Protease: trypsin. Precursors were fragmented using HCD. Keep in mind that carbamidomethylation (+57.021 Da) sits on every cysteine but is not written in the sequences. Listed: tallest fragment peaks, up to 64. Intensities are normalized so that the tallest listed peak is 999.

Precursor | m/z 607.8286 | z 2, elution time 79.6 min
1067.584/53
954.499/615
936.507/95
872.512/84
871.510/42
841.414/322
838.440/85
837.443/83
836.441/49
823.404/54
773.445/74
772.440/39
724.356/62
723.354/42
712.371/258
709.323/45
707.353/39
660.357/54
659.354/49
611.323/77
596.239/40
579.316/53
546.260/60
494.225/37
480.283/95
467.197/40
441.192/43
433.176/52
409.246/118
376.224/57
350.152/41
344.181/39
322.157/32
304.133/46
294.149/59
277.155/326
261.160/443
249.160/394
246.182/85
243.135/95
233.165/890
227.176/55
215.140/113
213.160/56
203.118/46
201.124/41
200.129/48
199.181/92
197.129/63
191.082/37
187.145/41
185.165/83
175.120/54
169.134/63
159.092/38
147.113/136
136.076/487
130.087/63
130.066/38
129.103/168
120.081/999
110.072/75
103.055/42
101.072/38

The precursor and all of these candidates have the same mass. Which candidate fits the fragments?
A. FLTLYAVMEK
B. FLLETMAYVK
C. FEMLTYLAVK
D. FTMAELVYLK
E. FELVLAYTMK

B (FLLETMAYVK). b and y ions matched to peaks: 4 for A, 10 for B, 3 for C, 2 for D and 3 for E.

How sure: 99%
Matched peaks:
147.113  y1
246.182  y2
409.246  y3
480.283  y4
611.323  y5
712.371  y6
841.414  y7
954.499  y8
1067.584  y9
261.160  b2
129.103  y1-H2O
130.087  y1-NH3
823.404  y7-H2O
233.165  a2
199.181  internal LL-CO
215.140  internal LE-CO
227.176  internal LL
243.135  internal LE
304.133  internal TMA
344.181  internal LET
433.176  internal ETMA
467.197  internal TMAY
120.081  Imm-F
136.076  Imm-Y